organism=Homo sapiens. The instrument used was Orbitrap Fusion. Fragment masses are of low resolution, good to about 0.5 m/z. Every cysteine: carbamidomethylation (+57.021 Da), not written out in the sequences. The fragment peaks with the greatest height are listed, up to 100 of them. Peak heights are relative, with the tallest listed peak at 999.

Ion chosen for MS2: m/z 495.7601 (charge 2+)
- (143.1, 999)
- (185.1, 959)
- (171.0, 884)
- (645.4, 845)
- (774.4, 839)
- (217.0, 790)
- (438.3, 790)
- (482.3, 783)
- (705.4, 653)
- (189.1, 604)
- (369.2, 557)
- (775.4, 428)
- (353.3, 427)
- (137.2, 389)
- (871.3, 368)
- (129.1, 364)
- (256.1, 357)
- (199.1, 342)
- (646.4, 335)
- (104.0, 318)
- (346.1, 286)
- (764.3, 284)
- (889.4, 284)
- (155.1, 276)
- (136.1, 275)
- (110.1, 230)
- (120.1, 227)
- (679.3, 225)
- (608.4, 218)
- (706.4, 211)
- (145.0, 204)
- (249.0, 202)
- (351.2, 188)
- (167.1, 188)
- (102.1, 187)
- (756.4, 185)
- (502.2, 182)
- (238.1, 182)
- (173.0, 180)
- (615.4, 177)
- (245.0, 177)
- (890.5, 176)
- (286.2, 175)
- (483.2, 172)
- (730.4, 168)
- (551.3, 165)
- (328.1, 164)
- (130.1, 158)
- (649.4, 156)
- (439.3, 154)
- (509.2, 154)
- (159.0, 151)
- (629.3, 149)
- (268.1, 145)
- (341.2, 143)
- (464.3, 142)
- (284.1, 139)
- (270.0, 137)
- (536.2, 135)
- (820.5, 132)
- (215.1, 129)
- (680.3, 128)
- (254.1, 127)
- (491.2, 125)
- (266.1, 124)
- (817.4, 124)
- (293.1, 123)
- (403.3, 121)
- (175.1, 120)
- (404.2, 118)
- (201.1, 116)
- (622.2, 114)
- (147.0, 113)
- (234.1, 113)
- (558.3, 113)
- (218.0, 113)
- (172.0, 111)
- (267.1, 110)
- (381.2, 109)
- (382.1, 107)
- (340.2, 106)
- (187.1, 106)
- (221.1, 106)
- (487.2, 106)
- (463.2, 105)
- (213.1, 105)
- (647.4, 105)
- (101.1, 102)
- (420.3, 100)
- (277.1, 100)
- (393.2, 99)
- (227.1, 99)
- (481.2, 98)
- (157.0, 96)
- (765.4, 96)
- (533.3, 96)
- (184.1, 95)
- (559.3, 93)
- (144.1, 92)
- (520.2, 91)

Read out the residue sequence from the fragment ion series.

The precursor ion (m/z 495.7601, charge 2+) has a neutral mass of 989.506 Da.

Reading from the C-terminal end, the y series starts at water plus a proton (19.018):
y? 185.1: +166.1 = a stretch of undetermined residues
y? 256.1: +71.0 = A
y? 369.2: +113.1 = L/I
y? 482.3: +113.1 = L/I
y? 645.4: +163.1 = Y
y? 774.4: +129.0 = E
y? 889.4: +115.0 = D
Interval from the last y ion to the full peptide (MH+): 101.1 = T

b ladder from the N-terminus, baseline proton = 1.007:
b2 217.0: +216.0 = maybe D + T, or E + S; order not shown
b3 346.1: +129.1 = E
b4 509.2: +163.1 = Y
b5 622.2: +113.0 = L/I
Gap from the last b ion to MH+ - H2O: 350.3 = a stretch of undetermined residues

Combined: TDEYLLA<gap 166.1>. These steps give only the mass of each gap. L is written for L/I.

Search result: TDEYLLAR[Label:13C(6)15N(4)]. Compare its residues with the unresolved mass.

The gap of 166.1 is R[Label:13C(6)15N(4)], calculated 166.109.
Peptide mass: 989.506 Da (calculated).

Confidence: very high, 99%
Fragment matches: y1 = 185.1, y5 = 645.4, y6 = 774.4, b2 = 217.0, y4 = 482.3, a2 = 189.1, y3 = 369.2, y6 iso1 = 775.4, y2 = 256.1, b2-H2O = 199.1, y5 iso1 = 646.4, b3 = 346.1, y7 = 889.4, Y immonium = 136.1, y3-H2O = 351.2, y1-H2O = 167.1, y6-H2O = 756.4, y2-H2O = 238.1, y7 iso1 = 890.5, y4 iso1 = 483.2, b3-H2O = 328.1, b4 = 509.2, b5 = 622.2